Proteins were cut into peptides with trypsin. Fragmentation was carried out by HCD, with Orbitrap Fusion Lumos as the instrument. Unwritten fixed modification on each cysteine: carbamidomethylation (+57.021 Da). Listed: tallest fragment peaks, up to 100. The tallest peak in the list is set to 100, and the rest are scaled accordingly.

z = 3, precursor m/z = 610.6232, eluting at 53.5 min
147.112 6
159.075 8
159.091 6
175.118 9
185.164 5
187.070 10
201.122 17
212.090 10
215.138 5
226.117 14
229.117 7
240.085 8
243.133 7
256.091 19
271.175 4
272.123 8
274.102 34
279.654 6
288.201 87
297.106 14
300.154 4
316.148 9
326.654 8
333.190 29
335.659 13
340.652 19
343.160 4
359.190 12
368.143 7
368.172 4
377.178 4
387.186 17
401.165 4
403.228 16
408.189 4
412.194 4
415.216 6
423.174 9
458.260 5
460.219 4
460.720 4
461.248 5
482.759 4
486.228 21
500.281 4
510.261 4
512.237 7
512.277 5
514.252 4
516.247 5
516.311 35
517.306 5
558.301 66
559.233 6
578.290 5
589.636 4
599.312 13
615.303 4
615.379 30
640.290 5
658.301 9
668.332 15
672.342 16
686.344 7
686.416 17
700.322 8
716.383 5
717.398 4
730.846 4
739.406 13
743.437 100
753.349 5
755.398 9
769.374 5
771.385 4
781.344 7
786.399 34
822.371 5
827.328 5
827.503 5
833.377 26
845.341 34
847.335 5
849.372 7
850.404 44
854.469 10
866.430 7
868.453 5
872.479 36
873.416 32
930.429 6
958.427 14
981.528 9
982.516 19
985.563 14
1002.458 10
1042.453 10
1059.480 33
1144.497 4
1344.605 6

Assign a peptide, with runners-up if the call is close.
1) ASDLVDGLGESNNPQWK (0.99)

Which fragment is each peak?
y1 +K = 147.112; y2 +W = 333.190; y3 +Q = 461.248; y4 +P = 558.301; y4²⁺ = 279.654; y5 +N = 672.342; y7 +SN = 873.416; y8 +E = 1002.458; y9 +G = 1059.480; y12 +DGL = 1344.605; b2 +AS = 159.075; b3 +D = 274.102; b4 +L = 387.186; b7 +VDG = 658.301; b8 +L = 771.385; y9-NH3 = 1042.453; b3-H2O = 256.091; b7-H2O = 640.290; a4 = 359.190; VDG internal = 272.123; LGE internal = 300.154; SDL internal = 316.148; DGLG internal = 343.160; PQW internal = 412.194; SDLV internal = 415.216; imm. W = 159.091

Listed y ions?
y1, y2, y3, y4, y5, y7, y8, y9 and y12.